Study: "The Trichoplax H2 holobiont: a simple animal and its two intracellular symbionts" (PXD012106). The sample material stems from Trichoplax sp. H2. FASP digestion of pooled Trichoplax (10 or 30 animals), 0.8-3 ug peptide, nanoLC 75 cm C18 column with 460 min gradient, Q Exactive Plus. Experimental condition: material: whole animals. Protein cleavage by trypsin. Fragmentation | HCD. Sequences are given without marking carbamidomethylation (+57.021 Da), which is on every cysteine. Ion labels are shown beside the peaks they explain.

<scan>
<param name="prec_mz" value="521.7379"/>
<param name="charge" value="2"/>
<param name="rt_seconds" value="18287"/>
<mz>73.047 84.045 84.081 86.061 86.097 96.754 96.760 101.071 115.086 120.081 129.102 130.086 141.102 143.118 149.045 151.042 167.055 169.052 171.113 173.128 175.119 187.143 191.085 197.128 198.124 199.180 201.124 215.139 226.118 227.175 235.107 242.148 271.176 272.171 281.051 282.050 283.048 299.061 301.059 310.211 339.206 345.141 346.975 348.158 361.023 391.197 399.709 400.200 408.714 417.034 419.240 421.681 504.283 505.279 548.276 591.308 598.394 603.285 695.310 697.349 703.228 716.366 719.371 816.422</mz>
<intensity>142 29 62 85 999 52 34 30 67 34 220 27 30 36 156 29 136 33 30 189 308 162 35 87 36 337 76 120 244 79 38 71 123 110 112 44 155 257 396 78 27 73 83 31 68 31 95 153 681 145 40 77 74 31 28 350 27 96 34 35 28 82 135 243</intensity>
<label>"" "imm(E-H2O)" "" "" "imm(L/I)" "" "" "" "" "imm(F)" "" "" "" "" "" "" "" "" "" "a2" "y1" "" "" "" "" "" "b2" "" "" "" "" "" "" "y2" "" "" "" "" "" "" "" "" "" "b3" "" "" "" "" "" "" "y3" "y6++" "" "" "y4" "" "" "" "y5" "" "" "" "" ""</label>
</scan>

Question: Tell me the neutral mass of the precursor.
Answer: Taking the proton mass 1.00728 off the m/z and then multiplying by 2 gives 1041.461 Da.

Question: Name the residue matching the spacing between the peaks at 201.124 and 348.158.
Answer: Gap 147.034: methionine (M) with oxidation, residue mass 147.035.

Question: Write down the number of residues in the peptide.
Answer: Peptide length = 8 residues.

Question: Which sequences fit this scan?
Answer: SLM[Oxidation]M[Oxidation]EFPR [firm, 99%]

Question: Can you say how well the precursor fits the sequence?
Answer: The calculated value is m/z 521.7384, and the resulting error is -1.0 ppm.